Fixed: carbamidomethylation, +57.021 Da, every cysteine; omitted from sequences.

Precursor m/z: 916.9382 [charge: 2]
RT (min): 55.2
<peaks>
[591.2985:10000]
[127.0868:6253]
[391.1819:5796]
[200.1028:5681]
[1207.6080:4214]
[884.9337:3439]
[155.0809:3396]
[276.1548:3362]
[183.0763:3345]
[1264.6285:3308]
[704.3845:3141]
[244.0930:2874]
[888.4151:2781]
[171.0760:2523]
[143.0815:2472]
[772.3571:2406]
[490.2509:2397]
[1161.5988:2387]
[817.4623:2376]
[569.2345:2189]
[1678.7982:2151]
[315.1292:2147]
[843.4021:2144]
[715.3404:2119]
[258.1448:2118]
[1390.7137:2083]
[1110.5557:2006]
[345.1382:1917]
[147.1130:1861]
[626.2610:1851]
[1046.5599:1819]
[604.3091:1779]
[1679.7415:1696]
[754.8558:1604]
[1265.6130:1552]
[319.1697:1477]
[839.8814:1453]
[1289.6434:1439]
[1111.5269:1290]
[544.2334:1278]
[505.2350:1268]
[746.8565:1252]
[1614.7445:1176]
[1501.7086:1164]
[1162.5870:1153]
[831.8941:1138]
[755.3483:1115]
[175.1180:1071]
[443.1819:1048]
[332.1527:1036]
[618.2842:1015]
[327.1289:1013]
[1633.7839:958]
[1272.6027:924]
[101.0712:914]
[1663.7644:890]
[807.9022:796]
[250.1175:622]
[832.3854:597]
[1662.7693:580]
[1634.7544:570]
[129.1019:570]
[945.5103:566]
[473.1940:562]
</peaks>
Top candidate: GPP(ox)GPM(ox)GPPGLAGPP(ox)GESGR
Certainty: long shot
Next best: GPP(ox)GP(ox)MGPPGLAGPP(ox)GESGR, long shot; GP(ox)PGPM(ox)GPPGLAGPP(ox)GESGR, long shot; GP(ox)P(ox)GPMGPPGLAGPP(ox)GESGR, long shot
Neutral mass: 1831.862 Da
Labelled peaks for the leading candidate:
127.0868  a2
155.0809  b2
175.1180  y1
250.1175  b3-18
319.1697  y3
505.2350  y5
569.2345  b6
604.3091  y13^2
618.2842  y6
626.2610  b7
715.3404  y7
754.8558  y16^2
772.3571  y8
807.9022  y18-64^2
839.8814  y18^2
843.4021  y9
884.9337  parent-64^2
888.4151  y19^2
1110.5557  y12
1207.6080  y13
1264.6285  y14
1678.7982  y18

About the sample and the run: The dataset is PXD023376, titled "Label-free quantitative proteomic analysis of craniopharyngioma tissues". Sample from Homo sapiens. Experimental condition: material: tumor tissue; clinical group: adamantinomatous craniopharyngioma. Peptides were generated by digestion with trypsin. Fragmentation: HCD; instrument: Q Exactive Plus.